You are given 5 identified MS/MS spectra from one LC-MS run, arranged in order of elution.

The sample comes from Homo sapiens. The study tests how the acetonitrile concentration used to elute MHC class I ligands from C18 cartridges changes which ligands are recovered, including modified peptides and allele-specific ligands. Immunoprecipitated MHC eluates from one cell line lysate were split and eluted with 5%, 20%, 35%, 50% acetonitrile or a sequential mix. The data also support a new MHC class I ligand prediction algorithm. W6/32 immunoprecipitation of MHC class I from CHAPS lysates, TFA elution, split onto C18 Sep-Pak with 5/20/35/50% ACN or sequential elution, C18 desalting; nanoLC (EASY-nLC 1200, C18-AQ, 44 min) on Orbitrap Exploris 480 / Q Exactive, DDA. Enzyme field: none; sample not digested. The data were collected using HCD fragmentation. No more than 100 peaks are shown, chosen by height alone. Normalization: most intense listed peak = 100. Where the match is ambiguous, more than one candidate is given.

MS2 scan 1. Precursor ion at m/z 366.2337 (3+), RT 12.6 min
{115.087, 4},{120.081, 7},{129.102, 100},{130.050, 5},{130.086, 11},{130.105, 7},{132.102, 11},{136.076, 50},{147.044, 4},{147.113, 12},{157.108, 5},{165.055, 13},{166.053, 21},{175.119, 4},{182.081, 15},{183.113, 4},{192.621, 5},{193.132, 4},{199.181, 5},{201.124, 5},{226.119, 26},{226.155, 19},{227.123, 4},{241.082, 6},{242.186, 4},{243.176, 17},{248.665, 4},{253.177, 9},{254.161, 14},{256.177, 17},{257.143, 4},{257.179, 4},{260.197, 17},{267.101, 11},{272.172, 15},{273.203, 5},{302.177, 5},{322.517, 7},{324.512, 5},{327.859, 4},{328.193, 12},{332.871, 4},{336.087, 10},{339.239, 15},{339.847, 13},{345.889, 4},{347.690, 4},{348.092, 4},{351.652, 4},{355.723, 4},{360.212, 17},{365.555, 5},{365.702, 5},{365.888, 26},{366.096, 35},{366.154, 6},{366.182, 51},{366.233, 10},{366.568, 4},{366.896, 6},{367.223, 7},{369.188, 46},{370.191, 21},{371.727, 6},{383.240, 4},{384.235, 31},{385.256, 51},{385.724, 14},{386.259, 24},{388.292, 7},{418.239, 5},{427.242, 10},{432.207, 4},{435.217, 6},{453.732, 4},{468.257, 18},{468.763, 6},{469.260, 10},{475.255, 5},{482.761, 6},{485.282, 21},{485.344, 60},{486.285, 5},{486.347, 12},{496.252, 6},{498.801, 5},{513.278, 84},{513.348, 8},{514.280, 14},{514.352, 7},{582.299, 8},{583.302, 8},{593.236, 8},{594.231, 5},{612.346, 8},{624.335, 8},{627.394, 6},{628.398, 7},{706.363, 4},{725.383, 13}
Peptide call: RVQEVPKLK (almost certain, 99%)
PTMs: none
Protein's organism: Homo sapiens
Fragment annotation:
m/z 120.081: b2-NH3++
m/z 129.102: y1-H2O
m/z 130.086: y1-NH3
m/z 130.105: y1-H2O isotope
m/z 147.113: y1
m/z 192.621: b3++
m/z 242.186: y2-H2O
m/z 243.176: y4++
m/z 256.177: b2
m/z 257.143: b4++
m/z 257.179: b2 isotope
m/z 260.197: y2
m/z 339.239: internal PKL
m/z 366.233: prec+++
m/z 366.568: prec+++ isotope
m/z 384.235: b3
m/z 388.292: y3
m/z 485.282: a4
m/z 485.344: y4
m/z 486.285: a4 isotope
m/z 486.347: y4 isotope
m/z 496.252: b4-NH3
m/z 513.278: b4
m/z 514.280: b4 isotope
m/z 612.346: b5

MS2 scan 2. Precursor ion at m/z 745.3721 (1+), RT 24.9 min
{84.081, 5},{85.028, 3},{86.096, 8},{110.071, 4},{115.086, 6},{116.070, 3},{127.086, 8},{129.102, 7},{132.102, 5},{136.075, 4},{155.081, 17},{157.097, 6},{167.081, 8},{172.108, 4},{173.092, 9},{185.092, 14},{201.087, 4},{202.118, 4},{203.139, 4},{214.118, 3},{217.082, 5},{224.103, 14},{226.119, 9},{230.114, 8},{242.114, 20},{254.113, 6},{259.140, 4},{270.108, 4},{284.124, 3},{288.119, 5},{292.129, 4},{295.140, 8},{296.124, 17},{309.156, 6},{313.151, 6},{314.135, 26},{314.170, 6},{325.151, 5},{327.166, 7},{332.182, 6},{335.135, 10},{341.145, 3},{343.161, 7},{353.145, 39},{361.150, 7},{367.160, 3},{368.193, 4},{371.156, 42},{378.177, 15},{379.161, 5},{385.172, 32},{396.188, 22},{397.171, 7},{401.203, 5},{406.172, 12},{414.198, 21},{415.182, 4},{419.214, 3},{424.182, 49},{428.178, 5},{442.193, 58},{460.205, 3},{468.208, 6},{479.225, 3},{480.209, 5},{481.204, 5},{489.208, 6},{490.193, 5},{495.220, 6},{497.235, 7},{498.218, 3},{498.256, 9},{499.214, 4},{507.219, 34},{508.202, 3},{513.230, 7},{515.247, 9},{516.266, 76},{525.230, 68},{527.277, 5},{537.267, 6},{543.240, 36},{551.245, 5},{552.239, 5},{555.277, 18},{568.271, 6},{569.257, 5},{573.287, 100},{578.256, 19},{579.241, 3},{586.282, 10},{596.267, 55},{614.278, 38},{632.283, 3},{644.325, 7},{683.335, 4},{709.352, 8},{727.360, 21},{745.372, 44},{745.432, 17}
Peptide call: TAGPSEAL (almost certain, 99%)
PTMs: none
Protein's organism: Homo sapiens
Fragment annotation:
m/z 86.096: immonium L/I
m/z 127.086: internal GP-CO
m/z 132.102: y1
m/z 155.081: internal GP
m/z 157.097: internal PS-CO
m/z 167.081: internal PS-H2O
m/z 173.092: b2
m/z 185.092: internal PS
m/z 201.087: internal EA
m/z 202.118: a3
m/z 203.139: y2
m/z 217.082: internal SE
m/z 224.103: internal GPS-H2O
m/z 226.119: internal AGP
m/z 230.114: b3
m/z 242.114: internal GPS
m/z 270.108: internal SEA-H2O
m/z 288.119: internal SEA
m/z 296.124: internal PSE-H2O
m/z 309.156: b4-H2O
m/z 313.151: internal AGPS
m/z 314.135: internal PSE
m/z 314.170: y3-H2O
m/z 327.166: b4
m/z 332.182: y3
m/z 371.156: internal GPSE
m/z 385.172: internal PSEA
m/z 396.188: b5-H2O
m/z 401.203: y4-H2O
m/z 414.198: b5
m/z 419.214: y4
m/z 498.256: y5-H2O
m/z 515.247: a6
m/z 516.266: y5
m/z 525.230: b6-H2O
m/z 543.240: b6
m/z 555.277: y6-H2O
m/z 573.287: y6
m/z 586.282: a7
m/z 596.267: b7-H2O
m/z 614.278: b7
m/z 644.325: y7
m/z 727.360: prec-H2O
m/z 745.372: prec

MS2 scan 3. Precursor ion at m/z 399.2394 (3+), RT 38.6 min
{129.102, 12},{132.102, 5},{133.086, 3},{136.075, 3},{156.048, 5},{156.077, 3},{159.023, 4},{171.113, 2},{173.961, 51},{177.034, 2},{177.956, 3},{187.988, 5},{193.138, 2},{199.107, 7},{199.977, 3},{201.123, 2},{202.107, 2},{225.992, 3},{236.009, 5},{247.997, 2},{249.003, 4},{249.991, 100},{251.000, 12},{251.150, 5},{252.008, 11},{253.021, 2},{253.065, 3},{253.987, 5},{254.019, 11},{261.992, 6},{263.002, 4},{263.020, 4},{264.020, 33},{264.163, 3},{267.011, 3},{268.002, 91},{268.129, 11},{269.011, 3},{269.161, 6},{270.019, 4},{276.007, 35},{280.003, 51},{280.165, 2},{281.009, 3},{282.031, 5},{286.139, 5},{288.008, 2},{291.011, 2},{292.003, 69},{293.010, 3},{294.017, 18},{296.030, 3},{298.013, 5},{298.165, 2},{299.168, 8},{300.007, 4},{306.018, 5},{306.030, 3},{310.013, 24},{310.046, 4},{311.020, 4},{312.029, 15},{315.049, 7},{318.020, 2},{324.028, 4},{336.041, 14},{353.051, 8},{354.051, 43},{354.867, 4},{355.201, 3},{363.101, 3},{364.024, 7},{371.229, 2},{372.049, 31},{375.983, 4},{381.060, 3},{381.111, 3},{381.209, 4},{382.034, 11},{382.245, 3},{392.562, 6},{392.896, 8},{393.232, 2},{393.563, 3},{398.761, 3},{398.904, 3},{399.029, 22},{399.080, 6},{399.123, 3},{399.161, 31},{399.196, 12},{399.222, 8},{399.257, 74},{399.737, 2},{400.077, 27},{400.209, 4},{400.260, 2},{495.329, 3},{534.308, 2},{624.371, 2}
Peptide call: KTKDVEILHL (highly likely, 90%)
PTMs: none
Protein's organism: Homo sapiens
Fragment annotation:
m/z 132.102: y1
m/z 171.113: b3-NH3++
m/z 251.150: y2-H2O
m/z 269.161: y2
m/z 382.245: y3
m/z 495.329: y4
m/z 534.308: y9++
m/z 624.371: y5

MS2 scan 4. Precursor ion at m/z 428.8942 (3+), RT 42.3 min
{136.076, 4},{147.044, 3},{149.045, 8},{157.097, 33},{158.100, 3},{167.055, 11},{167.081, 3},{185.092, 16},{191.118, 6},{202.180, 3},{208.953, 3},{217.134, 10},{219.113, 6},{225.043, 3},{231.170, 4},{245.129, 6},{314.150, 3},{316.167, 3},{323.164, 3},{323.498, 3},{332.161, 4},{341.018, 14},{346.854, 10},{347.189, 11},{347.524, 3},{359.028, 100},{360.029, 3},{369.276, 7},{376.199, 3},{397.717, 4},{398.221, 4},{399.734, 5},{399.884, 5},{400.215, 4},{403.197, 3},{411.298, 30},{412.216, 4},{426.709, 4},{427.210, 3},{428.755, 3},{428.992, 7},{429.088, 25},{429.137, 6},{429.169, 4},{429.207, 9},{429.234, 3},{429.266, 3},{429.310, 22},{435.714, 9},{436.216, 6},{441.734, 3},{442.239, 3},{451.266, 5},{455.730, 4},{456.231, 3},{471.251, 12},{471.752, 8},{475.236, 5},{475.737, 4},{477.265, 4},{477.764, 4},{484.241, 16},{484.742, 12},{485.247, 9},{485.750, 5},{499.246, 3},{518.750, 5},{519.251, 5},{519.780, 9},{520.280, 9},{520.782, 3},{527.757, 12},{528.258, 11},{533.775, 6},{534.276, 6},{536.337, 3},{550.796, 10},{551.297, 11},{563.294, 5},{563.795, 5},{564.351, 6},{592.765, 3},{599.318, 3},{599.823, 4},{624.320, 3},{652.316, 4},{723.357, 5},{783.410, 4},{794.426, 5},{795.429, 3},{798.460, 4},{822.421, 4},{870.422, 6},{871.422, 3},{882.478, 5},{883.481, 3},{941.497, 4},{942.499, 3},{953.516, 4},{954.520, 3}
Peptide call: SPFAVDRHSGVL (almost certain, 99%)
PTMs: none
Protein's organism: Homo sapiens
Fragment annotation:
m/z 157.097: a2
m/z 158.100: a2 isotope
m/z 167.081: b2-H2O
m/z 185.092: b2
m/z 231.170: y2
m/z 314.150: b3-H2O
m/z 316.167: internal PFA
m/z 332.161: b3
m/z 399.884: y11+++
m/z 400.215: y11+++ isotope
m/z 403.197: b4
m/z 442.239: internal AVDR
m/z 455.730: b8++
m/z 456.231: b8++ isotope
m/z 477.265: y9++
m/z 477.764: y9++ isotope
m/z 499.246: b9++
m/z 518.750: b10-H2O++
m/z 519.251: b10-H2O++ isotope
m/z 527.757: b10++
m/z 528.258: b10++ isotope
m/z 550.796: y10++
m/z 551.297: y10++ isotope
m/z 599.318: y11++
m/z 599.823: y11++ isotope
m/z 783.410: y7
m/z 882.478: y8
m/z 883.481: y8 isotope
m/z 953.516: y9
m/z 954.520: y9 isotope

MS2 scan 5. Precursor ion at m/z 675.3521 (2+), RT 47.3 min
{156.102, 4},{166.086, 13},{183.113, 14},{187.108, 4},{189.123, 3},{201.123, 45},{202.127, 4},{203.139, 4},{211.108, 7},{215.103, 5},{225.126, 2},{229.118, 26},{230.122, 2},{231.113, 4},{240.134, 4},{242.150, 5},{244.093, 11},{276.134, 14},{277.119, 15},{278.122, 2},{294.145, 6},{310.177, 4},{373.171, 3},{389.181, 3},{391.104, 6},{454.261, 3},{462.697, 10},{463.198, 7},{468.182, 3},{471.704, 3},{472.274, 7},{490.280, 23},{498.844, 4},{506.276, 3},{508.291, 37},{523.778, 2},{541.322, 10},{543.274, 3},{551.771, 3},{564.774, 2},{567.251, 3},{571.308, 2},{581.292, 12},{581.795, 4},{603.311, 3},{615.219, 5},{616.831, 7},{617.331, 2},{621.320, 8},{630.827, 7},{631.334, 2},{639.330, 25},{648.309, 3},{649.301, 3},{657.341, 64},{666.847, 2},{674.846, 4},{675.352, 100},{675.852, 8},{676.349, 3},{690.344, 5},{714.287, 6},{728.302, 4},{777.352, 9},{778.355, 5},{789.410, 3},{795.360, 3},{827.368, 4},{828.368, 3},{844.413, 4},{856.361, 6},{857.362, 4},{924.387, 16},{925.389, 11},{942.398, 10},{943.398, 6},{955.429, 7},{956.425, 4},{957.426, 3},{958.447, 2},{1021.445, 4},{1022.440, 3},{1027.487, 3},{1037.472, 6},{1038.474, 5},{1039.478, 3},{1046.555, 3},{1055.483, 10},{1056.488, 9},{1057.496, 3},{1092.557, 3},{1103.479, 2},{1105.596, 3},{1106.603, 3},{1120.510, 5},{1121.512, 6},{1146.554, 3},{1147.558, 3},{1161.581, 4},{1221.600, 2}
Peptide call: KEDVAFKDLDVA (highly likely, 90%)
PTMs: none
Protein's organism: Homo sapiens
Fragment annotation:
m/z 189.123: y2
m/z 240.134: b2-H2O
m/z 373.171: b3
m/z 523.778: b9++
m/z 543.274: b5
m/z 581.292: b10++
m/z 581.795: b10++ isotope
m/z 630.827: b11++
m/z 631.334: b11++ isotope
m/z 675.352: prec++
m/z 675.852: prec++ isotope
m/z 676.349: prec++ 2nd isotope
m/z 690.344: b6
m/z 789.410: y7-H2O
m/z 1046.555: b9
m/z 1092.557: y10
m/z 1161.581: b10
m/z 1221.600: y11